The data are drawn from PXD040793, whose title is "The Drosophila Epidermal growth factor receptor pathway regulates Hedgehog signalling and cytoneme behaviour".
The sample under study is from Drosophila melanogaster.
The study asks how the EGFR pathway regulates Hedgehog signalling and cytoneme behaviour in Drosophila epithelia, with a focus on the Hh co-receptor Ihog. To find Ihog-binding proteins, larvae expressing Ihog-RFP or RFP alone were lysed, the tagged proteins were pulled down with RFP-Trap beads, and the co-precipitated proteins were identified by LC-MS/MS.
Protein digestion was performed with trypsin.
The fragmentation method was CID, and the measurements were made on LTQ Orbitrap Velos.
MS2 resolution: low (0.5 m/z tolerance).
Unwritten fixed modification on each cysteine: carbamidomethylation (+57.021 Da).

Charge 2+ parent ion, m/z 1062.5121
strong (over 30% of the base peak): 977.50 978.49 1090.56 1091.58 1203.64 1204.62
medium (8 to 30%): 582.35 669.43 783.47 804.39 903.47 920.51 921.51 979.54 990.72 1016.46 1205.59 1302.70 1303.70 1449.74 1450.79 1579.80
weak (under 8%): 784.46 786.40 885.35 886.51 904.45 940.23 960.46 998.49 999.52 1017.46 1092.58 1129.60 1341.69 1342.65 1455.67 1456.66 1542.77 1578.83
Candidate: SGTGQDEFVIIGHNSPFYR [very strong, 99%]
Modifications: none
Chemical formula: C95H138N26O30
Calculated mass: 2123.0072 Da
Explained intensity: 80%
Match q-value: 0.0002
Protein match: GH20802p (Dmel\CG2233, Q9W3L4)
Fragment ions: y(8) 977.50, y(10) 1203.64, y(9) 1090.56, y(8) isotope 978.49, y(9) isotope 1091.58, y(11) 1302.70, y(7) 920.51, y(6) 783.47, y(11) isotope 1303.70, b(9)-H2O or y(7)-NH3 903.47, b(10)-H2O 1016.46, y(4) 582.35, y(12) 1449.74, y(5) 669.43, b(8)-H2O 804.39, y(17)++ 990.72, y(12) isotope 1450.79, y(16)++ 940.23, b(15) 1542.77, y(6) isotope 784.46, y(13) 1578.83, b(14) 1455.67, b(14) isotope 1456.66, y(8)-NH3 960.46, b(13) isotope 1342.65, b(13) 1341.69, b(11)-H2O 1129.60